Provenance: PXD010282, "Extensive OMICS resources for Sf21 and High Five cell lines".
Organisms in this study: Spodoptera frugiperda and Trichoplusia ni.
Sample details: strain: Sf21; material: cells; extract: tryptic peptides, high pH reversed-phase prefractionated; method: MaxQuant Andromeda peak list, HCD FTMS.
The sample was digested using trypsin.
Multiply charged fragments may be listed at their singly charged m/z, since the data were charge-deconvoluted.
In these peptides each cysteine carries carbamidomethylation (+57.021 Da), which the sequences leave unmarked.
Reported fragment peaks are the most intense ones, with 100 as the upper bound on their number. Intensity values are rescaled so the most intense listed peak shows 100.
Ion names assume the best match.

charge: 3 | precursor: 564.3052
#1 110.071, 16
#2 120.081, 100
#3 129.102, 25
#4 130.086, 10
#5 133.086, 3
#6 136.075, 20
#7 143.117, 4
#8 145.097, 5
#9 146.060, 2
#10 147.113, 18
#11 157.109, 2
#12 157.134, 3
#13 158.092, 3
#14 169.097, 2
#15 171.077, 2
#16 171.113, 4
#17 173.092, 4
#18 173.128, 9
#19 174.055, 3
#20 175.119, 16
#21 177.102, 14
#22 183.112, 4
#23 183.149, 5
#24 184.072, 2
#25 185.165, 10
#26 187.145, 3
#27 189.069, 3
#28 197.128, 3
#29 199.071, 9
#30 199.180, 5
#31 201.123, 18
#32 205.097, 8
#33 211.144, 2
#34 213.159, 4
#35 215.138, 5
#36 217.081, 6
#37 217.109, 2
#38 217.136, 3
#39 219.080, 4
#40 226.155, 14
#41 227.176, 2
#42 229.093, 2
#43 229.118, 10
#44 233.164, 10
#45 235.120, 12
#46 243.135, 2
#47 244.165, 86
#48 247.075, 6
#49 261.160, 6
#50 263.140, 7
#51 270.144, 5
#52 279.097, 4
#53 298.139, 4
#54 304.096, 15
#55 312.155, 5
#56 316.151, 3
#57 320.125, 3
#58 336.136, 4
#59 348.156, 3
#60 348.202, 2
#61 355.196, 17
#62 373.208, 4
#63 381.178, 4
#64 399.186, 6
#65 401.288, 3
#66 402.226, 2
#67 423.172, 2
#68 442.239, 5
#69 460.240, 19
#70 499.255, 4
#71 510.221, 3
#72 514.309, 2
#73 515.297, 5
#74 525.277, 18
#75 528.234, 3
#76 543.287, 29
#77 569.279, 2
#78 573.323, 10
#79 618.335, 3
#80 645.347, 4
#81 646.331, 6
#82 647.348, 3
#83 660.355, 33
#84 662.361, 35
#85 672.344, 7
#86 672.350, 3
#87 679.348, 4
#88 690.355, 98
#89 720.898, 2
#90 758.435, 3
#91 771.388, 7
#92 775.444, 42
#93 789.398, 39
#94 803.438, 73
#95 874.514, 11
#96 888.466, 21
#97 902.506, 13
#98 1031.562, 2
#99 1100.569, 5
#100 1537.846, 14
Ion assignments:
mz,ion
120.081,imm. F
129.102,y1-H2O
130.086,y1-NH3
143.117,int. LG-CO
147.113,y1
171.113,int. LG
173.128,int. SL-CO
183.112,int. SL-H2O
185.165,int. LV-CO
199.071,int. ES-H2O
201.123,int. SL
213.159,int. LV
217.081,int. ES
226.155,y2-H2O
229.118,int. DL
233.164,int. FL-CO
244.165,y2
261.160,int. FL
263.140,b5-H2O++
298.139,int. VES-H2O
316.151,int. VES
355.196,y3-H2O
373.208,y3
402.226,b7++
442.239,b4
460.240,y4
525.277,b5-H2O
543.287,b5
573.323,y5
660.355,y6
662.361,a6
672.344,b6-H2O
690.355,b6
771.388,y7-H2O
775.444,a7
789.398,y7
803.438,b7
874.514,a8
888.466,y8
902.506,b8
1100.569,b10-H2O
Likeliest peptide: RDLGTFLVESLSEPK, 0.99
Mods: none | Calculated mass: 1689.8938 Da | Bond coverage: 11 of 14 | Residues whose order the peaks leave open: R1-G4